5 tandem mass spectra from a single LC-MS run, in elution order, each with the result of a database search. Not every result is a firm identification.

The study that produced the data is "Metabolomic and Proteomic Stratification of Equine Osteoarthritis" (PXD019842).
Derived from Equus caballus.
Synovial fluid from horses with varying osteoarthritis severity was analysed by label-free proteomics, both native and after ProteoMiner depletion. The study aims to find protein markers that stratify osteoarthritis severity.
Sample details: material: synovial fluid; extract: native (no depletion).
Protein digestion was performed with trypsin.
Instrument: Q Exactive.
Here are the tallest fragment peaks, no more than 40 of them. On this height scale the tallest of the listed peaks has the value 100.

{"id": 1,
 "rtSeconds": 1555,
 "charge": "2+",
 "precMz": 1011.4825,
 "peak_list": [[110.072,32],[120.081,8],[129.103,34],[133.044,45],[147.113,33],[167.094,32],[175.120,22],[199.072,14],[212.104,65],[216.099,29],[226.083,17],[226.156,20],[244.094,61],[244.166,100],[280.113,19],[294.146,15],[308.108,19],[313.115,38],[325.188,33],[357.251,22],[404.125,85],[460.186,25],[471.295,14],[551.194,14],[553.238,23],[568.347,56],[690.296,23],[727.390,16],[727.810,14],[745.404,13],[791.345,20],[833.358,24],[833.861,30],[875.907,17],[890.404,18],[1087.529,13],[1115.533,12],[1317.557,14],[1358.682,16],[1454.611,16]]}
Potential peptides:
- NEC(+57.02)FLTH(+57.02)KDDHPNLPK [0.35]
- NEC(+57.02)FLTHK(+57.02)DDHPNLPK [0.15]
- NEC(+57.02)FLTHKD(+57.02)DHPNLPK [0.10]
- NEC(+57.02)FLTHKDD(+57.02)HPNLPK [0.10]
Localization is not certain.
Peak identities for the leading candidate:
147.113 → y1+
244.166 → y2+
357.251 → y3+
471.295 → y4+
568.347 → y5+
1358.682 → y11+
244.094 → b2+
404.125 → b3+
551.194 → b4+
1317.557 → b10+
1454.611 → b11+
727.810 → b11++
833.358 → b13++
129.103 → y1-H2O+
226.156 → y2-H2O+
727.390 → y12-H2O++
226.083 → b2-H2O+
216.099 → a2+
212.104 → internal PN
280.113 → internal C(+57.02)F-CO
308.108 → internal C(+57.02)F
325.188 → internal PNL
553.238 → internal H(+57.02)KDD
110.072 → imm. H
120.081 → imm. F
133.044 → imm. C(cam)
833.861 → b13++ isotope

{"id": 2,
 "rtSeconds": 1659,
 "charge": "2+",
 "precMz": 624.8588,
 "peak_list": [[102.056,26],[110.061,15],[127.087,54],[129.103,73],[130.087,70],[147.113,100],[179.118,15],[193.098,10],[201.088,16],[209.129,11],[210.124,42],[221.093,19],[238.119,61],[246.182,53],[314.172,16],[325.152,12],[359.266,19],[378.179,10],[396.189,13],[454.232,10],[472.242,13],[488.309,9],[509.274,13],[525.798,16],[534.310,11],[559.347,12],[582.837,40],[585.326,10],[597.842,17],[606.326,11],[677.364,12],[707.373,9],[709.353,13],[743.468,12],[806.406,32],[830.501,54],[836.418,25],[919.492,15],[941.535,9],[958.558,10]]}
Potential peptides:
- K(+162.05)QSALAELVK [0.90]
Modifications: a hexose on K1
Mass error: +4.6 ppm
Bonds covered: 8 of 9
Species: Equus caballus
Peak identities:
147.113 → y1+
246.182 → y2+
359.266 → y3+
488.309 → y4+
559.347 → y5+
743.468 → y7+
830.501 → y8+
958.558 → y9+
129.103 → y1-H2O+
130.087 → y1-NH3+
941.535 → y9-NH3+
314.172 → internal LAE
102.056 → imm. E

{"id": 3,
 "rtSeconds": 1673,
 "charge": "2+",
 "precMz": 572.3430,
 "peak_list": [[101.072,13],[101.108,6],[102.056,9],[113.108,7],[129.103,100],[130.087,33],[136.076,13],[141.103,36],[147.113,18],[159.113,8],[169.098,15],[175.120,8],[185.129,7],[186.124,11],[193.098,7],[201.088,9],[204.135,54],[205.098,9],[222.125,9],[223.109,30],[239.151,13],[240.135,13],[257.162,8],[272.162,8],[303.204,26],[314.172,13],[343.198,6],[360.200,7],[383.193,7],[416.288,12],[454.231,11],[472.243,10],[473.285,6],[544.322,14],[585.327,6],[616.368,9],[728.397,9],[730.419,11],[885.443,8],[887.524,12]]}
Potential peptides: no reliable match

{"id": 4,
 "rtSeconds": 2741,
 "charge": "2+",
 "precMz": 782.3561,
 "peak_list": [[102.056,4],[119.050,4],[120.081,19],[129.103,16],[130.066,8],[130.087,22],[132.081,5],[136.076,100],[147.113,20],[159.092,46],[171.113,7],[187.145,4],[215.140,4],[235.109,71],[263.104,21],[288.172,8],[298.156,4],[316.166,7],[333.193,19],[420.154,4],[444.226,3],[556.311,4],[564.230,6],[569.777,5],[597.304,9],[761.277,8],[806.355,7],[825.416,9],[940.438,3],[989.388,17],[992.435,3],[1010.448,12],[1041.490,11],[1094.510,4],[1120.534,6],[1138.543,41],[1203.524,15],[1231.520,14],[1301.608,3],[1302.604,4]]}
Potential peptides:
- DFYPTDIDIEWK + a sodium ion in place of a proton (+21.982 Da) (site open) [0.90]
Peak identities:
147.113 → y1+
333.193 → y2+
825.416 → y6+
940.438 → y7+
1041.490 → y8+
1138.543 → y9+
569.777 → y9++
1301.608 → y10+
263.104 → b2+
989.388 → b8+
1231.520 → b10+
129.103 → y1-H2O+
130.087 → y1-NH3+
316.166 → y2-NH3+
444.226 → y3-H2O+
1120.534 → y9-H2O+
235.109 → a2+
1203.524 → a10+
564.230 → internal PTDID(+21.98)
102.056 → imm. E
120.081 → imm. F
136.076 → imm. Y
159.092 → imm. W
1302.604 → y10+ isotope

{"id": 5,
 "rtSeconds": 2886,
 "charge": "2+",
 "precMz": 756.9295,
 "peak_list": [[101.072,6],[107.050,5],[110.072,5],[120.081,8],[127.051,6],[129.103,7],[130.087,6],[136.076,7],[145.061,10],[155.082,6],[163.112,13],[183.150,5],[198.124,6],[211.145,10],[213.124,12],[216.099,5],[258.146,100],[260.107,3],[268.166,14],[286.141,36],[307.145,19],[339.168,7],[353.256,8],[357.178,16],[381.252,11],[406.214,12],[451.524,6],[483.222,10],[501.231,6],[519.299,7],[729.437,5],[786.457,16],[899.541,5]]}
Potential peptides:
- (+57.02)-DIASGLIGPLIVC(+57.02)K [0.65]
- D(+57.02)IASGLIGPLIVC(+57.02)K [0.05]
Localization is not certain.
Peak identities for the leading candidate:
307.145 → y2+
406.214 → y3+
519.299 → y4+
729.437 → y6+
786.457 → y7+
899.541 → y8+
286.141 → b2+
357.178 → b3+
501.231 → b5+
129.103 → y1-H2O+
130.087 → y1-NH3+
339.168 → b3-H2O+
483.222 → b5-H2O+
145.061 → a1+
258.146 → a2+
155.082 → internal GP
183.150 → internal PL-CO
211.145 → internal PL
216.099 → internal ASG
260.107 → internal VC(+57.02)
268.166 → internal IGP
381.252 → internal LIGP